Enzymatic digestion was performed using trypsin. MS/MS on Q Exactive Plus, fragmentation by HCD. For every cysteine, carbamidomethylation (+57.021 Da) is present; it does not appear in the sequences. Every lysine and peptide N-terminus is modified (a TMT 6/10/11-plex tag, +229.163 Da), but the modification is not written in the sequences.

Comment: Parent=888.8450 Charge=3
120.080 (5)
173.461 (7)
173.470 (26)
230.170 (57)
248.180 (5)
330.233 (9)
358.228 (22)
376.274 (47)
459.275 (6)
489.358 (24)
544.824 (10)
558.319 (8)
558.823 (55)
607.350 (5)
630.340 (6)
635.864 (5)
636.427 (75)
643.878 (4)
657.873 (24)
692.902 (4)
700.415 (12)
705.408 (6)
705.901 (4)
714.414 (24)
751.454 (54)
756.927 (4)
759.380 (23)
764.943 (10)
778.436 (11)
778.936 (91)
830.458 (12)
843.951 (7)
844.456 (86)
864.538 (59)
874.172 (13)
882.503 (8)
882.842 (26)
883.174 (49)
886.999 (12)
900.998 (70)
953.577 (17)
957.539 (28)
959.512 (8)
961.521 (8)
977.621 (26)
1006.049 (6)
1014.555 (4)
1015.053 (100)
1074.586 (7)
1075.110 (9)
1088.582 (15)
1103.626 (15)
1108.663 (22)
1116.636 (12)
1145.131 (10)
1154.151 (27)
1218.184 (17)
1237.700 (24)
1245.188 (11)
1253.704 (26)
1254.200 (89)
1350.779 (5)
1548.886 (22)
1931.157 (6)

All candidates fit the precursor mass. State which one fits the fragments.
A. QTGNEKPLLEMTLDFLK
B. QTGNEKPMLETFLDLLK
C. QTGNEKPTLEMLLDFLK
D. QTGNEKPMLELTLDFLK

Best fit: C

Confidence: secure
Fragment matches: {"376.27": "y1 +K", "489.36": "y2 +L", "636.43": "y3 +F", "751.45": "y4 +D", "864.54": "y5 +L", "977.62": "y6 +L", "1108.66": "y7 +M", "1237.70": "y8 +E", "1350.78": "y9 +L", "1548.89": "y11 +PT", "953.58": "y12^2+ +K", "1075.11": "y14^2+ +NE", "1103.63": "y15^2+ +G", "1154.15": "y16^2+ +T", "358.23": "b1 +Q", "459.28": "b2 +T", "630.34": "b4 +GN", "759.38": "b5 +E", "1116.64": "b6 +K", "558.82": "b6^2+", "607.35": "b7^2+ +P", "657.87": "b8^2+ +T", "714.41": "b9^2+ +L", "778.94": "b10^2+ +E", "844.46": "b11^2+ +M", "901.00": "b12^2+ +L", "957.54": "b13^2+ +L", "1015.05": "b14^2+ +D", "1088.58": "b15^2+ +F", "1145.13": "b16^2+ +L", "705.41": "b9-18^2+", "705.90": "b9-17^2+", "1006.05": "b14-18^2+", "330.23": "a1", "882.84": "p-18^3+", "883.17": "p-17^3+", "120.08": "Imm-F", "230.17": "whole tag"}